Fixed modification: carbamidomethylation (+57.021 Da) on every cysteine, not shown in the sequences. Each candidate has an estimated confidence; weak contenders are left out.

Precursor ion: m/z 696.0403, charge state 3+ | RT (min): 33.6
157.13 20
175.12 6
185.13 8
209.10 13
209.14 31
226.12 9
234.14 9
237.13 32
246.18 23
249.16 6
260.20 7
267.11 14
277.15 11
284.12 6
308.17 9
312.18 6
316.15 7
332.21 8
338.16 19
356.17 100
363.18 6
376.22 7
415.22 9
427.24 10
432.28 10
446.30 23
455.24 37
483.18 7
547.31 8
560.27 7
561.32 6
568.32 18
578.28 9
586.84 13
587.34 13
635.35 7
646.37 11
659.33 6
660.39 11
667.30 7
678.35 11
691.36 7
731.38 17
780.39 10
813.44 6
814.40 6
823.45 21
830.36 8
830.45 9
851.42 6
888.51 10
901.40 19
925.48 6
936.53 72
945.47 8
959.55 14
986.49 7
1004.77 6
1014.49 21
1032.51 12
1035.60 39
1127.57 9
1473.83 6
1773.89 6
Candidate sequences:
1) AIFH[+15.9949]ETDALIANKVDTALK (70%)
Precursor neutral mass: 2085.099 Da
Identified fragments:
  260.20 y2
  432.28 y4
  547.31 y5
  646.37 y6
  888.51 y8
  959.55 y9
  185.13 b2
  830.36 b7
  901.40 b8
  1014.49 b9
  1127.57 b10
  157.13 a2
  986.49 a9

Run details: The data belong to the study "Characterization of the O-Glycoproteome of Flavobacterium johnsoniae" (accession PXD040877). Sample: Flavobacterium johnsoniae UW101. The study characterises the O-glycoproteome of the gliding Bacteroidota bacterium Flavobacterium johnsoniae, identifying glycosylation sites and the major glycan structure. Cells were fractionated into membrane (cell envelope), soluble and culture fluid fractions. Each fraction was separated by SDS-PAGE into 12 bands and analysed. Sample conditions: strain: UW101; material: soluble fraction; extract: SDS-PAGE gel bands, trypsin digest. Enzyme: trypsin. The data come from Orbitrap Fusion Lumos.